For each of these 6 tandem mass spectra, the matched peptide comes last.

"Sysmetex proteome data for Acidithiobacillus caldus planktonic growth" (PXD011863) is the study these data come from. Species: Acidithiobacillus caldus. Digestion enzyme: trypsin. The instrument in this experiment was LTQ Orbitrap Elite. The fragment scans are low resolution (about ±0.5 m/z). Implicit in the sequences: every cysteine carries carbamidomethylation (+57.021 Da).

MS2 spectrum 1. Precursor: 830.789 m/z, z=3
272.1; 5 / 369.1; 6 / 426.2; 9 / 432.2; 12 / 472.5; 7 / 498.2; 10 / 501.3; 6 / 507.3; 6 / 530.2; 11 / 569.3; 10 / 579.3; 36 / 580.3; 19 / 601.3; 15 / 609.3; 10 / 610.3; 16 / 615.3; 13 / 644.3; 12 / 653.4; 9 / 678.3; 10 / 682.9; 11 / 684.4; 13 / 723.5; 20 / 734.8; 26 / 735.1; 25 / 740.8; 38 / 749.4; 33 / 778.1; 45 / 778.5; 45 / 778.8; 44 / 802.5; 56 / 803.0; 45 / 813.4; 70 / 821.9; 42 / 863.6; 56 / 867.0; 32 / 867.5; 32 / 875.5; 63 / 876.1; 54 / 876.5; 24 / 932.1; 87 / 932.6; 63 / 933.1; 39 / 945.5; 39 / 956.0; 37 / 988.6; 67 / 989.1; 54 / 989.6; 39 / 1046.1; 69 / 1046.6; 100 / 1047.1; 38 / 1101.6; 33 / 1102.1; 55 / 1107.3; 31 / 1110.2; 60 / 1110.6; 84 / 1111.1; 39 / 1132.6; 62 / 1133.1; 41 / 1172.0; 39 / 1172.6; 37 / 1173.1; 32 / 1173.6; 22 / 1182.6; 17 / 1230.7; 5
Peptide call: ASIQDLIQEQVHKHPIVLYMK - 0.99
Peak annotations:
b3+ 272.1
y7++ 432.2
b5-NH3+ 498.2
y8++ 501.3
b6-H2O+ 610.3
y5+ 653.4
y11++ 682.9
b18+++ 684.4
b7-H2O+ 723.5
y18+++ 740.8
y19+++ 778.5
y7+ 863.6
y14++ 875.5
y15++ 932.1
y16++ 988.6
y17++ 1046.1
b19++ 1107.3
y18++ 1110.2
b20++ 1172.6

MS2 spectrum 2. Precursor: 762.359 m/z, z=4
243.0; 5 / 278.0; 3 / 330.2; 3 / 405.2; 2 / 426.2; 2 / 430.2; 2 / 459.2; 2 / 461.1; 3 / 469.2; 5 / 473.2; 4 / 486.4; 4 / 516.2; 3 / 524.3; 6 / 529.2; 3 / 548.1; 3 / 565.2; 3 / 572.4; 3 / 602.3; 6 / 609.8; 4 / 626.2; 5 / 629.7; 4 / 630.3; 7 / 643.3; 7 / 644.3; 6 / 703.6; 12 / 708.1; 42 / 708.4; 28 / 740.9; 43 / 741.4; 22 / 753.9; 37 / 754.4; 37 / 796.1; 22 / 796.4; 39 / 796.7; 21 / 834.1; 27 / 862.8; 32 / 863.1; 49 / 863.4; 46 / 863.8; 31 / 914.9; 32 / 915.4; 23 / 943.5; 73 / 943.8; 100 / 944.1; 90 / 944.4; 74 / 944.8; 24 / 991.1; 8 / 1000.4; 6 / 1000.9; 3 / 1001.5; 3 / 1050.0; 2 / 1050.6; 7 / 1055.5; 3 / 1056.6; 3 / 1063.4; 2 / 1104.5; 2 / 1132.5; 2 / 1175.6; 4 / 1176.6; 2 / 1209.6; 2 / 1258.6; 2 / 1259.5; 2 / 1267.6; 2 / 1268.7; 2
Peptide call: SMNQSLGADRSAGAAFHSPNVM[Oxidation]GTGIYYK - 0.90
Peak annotations:
b4+ 461.1
y3+ 473.2
y9++ 524.3
b5+ 548.1
b12++ 609.8
y23+++ 796.4
y24+++ 834.1
y25+++ 863.1
y17++ 914.9
b19++ 943.5
b20++ 1000.4
b21++ 1050.0

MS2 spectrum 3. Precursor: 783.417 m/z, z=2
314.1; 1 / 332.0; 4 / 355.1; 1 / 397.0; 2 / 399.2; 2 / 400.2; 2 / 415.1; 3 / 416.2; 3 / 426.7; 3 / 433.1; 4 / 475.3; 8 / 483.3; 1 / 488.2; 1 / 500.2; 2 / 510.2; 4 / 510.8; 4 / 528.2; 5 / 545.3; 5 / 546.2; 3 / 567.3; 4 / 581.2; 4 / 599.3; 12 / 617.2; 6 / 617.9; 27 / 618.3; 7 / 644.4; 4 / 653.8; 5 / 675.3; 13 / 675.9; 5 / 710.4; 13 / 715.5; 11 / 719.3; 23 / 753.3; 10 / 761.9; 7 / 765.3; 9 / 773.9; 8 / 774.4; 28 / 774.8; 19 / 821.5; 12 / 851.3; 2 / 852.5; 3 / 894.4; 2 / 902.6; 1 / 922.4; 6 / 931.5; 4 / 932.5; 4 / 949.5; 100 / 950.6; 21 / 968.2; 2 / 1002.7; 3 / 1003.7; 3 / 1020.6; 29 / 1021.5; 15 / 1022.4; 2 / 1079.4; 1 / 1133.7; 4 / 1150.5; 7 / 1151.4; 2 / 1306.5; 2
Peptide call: SEDTLAPHAVERLK - 0.99
Peak annotations:
b3-H2O+ 314.1
b3+ 332.0
b4-H2O+ 415.1
y3+ 416.2
b4+ 433.1
y8++ 475.3
y9++ 510.8
b5-H2O+ 528.2
y4+ 545.3
b5+ 546.2
y10++ 567.3
b6-H2O+ 599.3
b6+ 617.2
y11++ 617.9
y5+ 644.4
b12++ 653.8
y12++ 675.3
b13++ 710.4
y6+ 715.5
p-H2O++ 774.4
b8+ 851.3
y7+ 852.5
b9+ 922.4
y8-H2O+ 931.5
y8-NH3+ 932.5
y8+ 949.5
y8+ iso1 950.6
y9-H2O+ 1002.7
y9-H2O+ iso1 1003.7
y9+ 1020.6
b10+ 1021.5
b10+ iso1 1022.4
y10+ 1133.7
b11+ 1150.5
b11+ iso1 1151.4

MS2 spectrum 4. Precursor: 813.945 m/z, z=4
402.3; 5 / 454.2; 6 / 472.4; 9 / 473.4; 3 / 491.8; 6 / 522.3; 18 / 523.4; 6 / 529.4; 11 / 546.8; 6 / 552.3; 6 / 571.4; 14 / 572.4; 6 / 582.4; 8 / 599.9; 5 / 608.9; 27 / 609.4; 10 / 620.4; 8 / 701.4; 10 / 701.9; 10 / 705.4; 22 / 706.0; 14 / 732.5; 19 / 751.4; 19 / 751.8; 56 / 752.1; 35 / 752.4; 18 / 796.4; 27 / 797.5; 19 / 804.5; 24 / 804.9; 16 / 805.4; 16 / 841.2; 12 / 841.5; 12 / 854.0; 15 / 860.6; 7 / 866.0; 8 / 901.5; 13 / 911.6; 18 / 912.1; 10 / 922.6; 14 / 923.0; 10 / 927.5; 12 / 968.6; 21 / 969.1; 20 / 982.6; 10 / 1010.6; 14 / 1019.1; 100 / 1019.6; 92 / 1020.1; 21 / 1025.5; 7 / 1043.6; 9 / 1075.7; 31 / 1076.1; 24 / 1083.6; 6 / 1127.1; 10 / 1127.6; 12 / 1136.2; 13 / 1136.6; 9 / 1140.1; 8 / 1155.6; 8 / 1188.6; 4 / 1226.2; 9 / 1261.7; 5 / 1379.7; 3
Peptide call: HTAVIPIAGDQITNDIALGLRTPPAEAEQIK - 0.99
Peak annotations:
b8++ 402.3
y9++ 491.8
b5+ 522.3
b5+ iso1 523.4
b11++ 552.3
y5-NH3+ 571.4
y5-NH3+ iso1 572.4
b12++ 608.9
y11++ 620.4
y13++ 705.4
b7+ 732.5
y24+++ 841.5
y16++ 854.0
b9+ 860.6
b17++ 866.0
y17++ or y26+++ 911.6
b18++ 922.6
y18++ 968.6
y9+ 982.6
y19++ 1019.1
y20++ 1075.7
y10+ 1083.6
b22-H2O++ 1127.1
b22++ 1136.2
y21++ 1140.1
y24++ 1261.7

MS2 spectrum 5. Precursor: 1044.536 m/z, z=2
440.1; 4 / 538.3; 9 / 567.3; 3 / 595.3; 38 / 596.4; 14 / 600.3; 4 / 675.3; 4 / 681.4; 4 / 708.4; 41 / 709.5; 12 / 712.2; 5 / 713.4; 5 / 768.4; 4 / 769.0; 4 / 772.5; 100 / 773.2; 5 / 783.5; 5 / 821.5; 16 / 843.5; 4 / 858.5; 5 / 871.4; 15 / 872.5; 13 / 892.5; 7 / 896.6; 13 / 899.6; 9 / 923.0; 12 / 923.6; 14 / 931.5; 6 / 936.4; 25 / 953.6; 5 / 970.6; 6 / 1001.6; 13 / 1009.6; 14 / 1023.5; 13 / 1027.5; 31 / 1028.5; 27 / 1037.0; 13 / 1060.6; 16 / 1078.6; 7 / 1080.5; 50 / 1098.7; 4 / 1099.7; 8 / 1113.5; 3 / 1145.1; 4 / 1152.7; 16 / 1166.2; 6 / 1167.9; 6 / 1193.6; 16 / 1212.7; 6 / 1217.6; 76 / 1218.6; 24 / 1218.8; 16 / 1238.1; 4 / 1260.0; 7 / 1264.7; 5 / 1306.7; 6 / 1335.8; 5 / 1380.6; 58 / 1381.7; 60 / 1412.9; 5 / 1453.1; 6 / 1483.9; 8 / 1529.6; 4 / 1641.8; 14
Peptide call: [Gln->pyro-Glu]-QIAELGIYPALDPLDSFSR - 0.90
Peak annotations:
b5+ 538.3
a6+ 567.3
b6+ 595.3
b6+ iso1 596.4
y11-H2O++ 600.3
b7+ 708.4
b7+ iso1 709.5
y7+ 821.5
a8+ 843.5
b8+ 871.4
y17-H2O++ 923.6
y8+ 936.4
b11+ 1152.7
y11+ 1217.6
y11+ iso1 1218.6
y12+ 1380.6
y12+ iso1 1381.7

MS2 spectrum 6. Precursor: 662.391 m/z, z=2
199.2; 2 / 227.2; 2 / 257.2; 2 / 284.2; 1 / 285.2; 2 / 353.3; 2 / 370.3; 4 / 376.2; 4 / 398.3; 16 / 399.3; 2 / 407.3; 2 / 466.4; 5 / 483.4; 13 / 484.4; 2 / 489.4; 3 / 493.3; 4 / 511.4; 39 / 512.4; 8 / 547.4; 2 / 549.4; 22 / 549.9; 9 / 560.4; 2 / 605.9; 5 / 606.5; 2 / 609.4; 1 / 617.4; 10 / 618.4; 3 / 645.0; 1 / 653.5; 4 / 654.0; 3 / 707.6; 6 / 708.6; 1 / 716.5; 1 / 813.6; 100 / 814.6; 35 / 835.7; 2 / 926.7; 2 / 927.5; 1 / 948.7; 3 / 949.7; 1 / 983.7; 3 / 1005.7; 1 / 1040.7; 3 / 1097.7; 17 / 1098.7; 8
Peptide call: IIGGGLPVGALGGSR - 0.99
Peak annotations:
a5+ 370.3
y4+ 376.2
b5+ 398.3
b5+ iso1 399.3
y9++ 407.3
a6+ 483.4
y5+ 489.4
b6-H2O+ 493.3
b6+ 511.4
b6+ iso1 512.4
y13++ 549.4
y6+ 560.4
y14++ 605.9
y7+ 617.4
y7+ iso1 618.4
p-H2O++ 653.5
b8+ 707.6
b8+ iso1 708.6
y9+ 813.6
y9+ iso1 814.6
y10+ 926.7
b11+ 948.7
b11+ iso1 949.7
y11+ 983.7
b12+ 1005.7
y12+ 1040.7
y13+ 1097.7
y13+ iso1 1098.7